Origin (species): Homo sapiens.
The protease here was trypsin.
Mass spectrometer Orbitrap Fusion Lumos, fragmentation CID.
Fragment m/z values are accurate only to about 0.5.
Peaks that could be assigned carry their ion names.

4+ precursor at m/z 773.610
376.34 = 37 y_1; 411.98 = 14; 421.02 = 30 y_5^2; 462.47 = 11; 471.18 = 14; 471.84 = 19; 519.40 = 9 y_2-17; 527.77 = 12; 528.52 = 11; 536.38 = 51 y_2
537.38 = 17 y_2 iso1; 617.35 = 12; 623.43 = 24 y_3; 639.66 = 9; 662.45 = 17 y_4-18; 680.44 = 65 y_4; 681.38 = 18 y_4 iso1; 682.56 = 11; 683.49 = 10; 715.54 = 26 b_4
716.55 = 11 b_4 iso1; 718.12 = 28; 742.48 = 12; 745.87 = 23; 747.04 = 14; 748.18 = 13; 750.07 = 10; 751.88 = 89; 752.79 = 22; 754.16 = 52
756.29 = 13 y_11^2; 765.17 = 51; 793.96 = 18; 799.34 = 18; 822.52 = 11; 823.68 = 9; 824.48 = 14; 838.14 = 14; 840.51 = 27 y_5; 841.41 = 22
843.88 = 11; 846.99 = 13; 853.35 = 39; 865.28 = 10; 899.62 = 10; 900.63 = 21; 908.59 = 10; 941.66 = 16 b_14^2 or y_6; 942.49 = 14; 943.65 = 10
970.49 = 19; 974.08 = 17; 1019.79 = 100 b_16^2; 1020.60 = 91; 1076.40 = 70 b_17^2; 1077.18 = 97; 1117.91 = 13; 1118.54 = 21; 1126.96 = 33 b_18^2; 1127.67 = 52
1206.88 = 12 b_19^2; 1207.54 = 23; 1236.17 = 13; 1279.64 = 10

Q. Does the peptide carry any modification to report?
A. Yes, namely a TMT 6/10/11-plex tag on the N-terminus, carbamidomethylation on C2, carbamidomethylation on C5, carbamidomethylation on C12, carbamidomethylation on C19, carbamidomethylation on C22 and a TMT 6/10/11-plex tag on K23.

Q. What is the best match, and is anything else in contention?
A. [TMT6plex]-LC[Carbamidomethyl]LVC[Carbamidomethyl]SDEASGC[Carbamidomethyl]HYGVLTC[Carbamidomethyl]GSC[Carbamidomethyl]K[TMT6plex], 99%

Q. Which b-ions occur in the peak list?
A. b4, b16, b17, b18 and b19.

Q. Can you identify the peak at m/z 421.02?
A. That's y_5^2 at m/z 421.02, in other words the last 5 residues (CGSCK), charge 2+.

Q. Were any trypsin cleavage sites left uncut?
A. None present.

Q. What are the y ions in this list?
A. y1, y2, y3, y4, y5 and y11.